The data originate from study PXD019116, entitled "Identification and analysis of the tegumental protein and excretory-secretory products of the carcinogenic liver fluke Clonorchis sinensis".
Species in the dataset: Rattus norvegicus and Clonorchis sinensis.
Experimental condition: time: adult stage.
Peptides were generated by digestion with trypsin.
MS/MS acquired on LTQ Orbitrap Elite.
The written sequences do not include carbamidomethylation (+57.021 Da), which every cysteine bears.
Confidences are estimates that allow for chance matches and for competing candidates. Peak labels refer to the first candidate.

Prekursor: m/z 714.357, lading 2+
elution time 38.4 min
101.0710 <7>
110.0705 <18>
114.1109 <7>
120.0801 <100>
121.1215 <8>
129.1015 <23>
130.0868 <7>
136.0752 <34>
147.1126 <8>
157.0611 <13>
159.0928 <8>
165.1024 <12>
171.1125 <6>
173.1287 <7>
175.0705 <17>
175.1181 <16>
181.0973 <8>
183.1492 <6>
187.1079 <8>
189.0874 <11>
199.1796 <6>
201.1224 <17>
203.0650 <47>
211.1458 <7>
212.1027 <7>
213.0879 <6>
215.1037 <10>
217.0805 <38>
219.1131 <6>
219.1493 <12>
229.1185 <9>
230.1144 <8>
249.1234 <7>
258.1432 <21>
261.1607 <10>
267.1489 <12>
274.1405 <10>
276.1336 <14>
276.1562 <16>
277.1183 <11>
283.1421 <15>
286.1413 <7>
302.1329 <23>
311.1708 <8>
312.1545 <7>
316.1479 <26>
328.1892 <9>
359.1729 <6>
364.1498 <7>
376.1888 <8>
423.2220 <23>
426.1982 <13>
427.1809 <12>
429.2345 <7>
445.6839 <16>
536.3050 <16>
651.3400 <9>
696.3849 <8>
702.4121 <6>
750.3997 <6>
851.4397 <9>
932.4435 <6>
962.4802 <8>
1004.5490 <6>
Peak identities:
101.0710,imm(Q)
120.0801,imm(F)
129.1015,y1-H2O
130.0868,y1-NH3
147.1126,y1
175.0705,a2
203.0650,b2
258.1432,y2-H2O
274.1405,a3
276.1562,y2
302.1329,b3
316.1479,internal-TVD
423.2220,y3
429.2345,internal-TVDL
536.3050,y4
750.3997,y6
851.4397,y7
962.4802,y8-NH3
Top hit: SDVFQTVDLFEK
Estimated confidence: very high
Mods: none | Explained intensity: 44% | Bond coverage: 8 of 11 | Protein: Myophilin (CSKR_111833, A0A8T1M634) | Organism: Clonorchis sinensis | Order not fixed by the main ion series: S1-D2, F4-Q5, V7-D8